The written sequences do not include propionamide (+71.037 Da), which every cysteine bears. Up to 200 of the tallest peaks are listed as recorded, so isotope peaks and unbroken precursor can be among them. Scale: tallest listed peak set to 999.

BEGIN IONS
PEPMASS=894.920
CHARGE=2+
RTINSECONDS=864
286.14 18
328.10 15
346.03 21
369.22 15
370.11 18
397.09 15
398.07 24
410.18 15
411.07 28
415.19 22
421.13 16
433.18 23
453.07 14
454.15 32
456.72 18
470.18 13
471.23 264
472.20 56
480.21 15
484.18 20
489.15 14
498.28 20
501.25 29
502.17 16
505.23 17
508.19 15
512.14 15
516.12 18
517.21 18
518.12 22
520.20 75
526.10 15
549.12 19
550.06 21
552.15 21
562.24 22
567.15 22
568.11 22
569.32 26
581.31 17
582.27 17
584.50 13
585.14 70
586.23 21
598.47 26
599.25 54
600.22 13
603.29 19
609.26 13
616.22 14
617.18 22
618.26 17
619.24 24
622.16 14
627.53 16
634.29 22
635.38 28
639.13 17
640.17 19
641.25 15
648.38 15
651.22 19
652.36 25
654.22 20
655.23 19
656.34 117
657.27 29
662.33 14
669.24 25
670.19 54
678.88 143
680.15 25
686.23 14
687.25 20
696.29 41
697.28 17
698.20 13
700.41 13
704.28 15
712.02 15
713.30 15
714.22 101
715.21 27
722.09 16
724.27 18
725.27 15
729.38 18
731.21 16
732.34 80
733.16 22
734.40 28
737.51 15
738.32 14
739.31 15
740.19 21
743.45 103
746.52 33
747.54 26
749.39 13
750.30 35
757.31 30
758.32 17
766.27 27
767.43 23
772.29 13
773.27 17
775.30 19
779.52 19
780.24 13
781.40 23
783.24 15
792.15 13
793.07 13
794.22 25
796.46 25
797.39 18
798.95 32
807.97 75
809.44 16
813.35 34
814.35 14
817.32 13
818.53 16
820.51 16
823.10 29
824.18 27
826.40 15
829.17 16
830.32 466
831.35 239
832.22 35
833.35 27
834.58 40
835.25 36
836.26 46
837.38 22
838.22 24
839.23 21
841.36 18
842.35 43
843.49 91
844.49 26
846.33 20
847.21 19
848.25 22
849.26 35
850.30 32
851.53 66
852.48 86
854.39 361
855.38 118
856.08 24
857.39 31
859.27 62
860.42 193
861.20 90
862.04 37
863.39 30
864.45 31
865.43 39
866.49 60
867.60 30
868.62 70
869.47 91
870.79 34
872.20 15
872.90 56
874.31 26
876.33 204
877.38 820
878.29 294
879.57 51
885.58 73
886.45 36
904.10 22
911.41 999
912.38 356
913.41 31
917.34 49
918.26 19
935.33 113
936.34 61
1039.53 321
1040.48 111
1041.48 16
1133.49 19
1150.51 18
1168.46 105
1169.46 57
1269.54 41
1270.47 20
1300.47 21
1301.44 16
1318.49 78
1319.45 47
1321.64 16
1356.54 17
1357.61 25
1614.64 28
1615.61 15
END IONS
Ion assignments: 415.19 b4-18, 433.18 b4, 454.15 y4-17, 471.23 y4, 472.20 y4+i, 599.25 y5, 600.22 y5+i, 656.34 y6, 657.27 y6+i, 678.88 y13(2+), 743.45 y14(2+), 750.30 b7, 757.31 y7, 758.32 y7+i, 854.39 y8, 855.38 y8+i, 860.42 b8-18, 911.41 y9, 912.38 y9+i, 917.34 b9-18, 918.26 b9-18+i, 935.33 b9, 936.34 b9+i, 1039.53 y10, 1040.48 y10+i, 1168.46 y11, 1169.46 y11+i, 1269.54 y12, 1270.47 y12+i, 1300.47 b13-18, 1301.44 b13-18+i, 1318.49 b13, 1319.45 b13+i
First choice: SSEESTEKGPTGQPQAR
Conf.: 0.99
Modified residues: none | Calculated mass: 1787.8286 Da | Share of listed intensity explained: 39% | Bonds covered: 11 of 16 | Protein: CDKN1A interacting zinc finger protein 1 (Ciz1, Q8VEH2) | Neutral mass: 1787.825 Da | Order not shown by the fragments: S1-E3, P14-R17

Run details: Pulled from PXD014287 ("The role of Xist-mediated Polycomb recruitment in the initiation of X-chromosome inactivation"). Origin (species): Mus musculus. Sample conditions: strain: male embryonic stem cells, Xist-TetOP; material: differentiating embryonic stem cells; treatment: doxycycline (Xist induction); dose: 1.5 µg/ml; time: day 3 of differentiation; medium: LIF withdrawal differentiation medium (DMEM, 10% FBS); extract: Xist ChIRP pull-down, SDS-PAGE separated. The peptides come from proteins digested with trypsin. Run on LTQ Orbitrap Velos. MS2 resolution: low (0.5 m/z tolerance).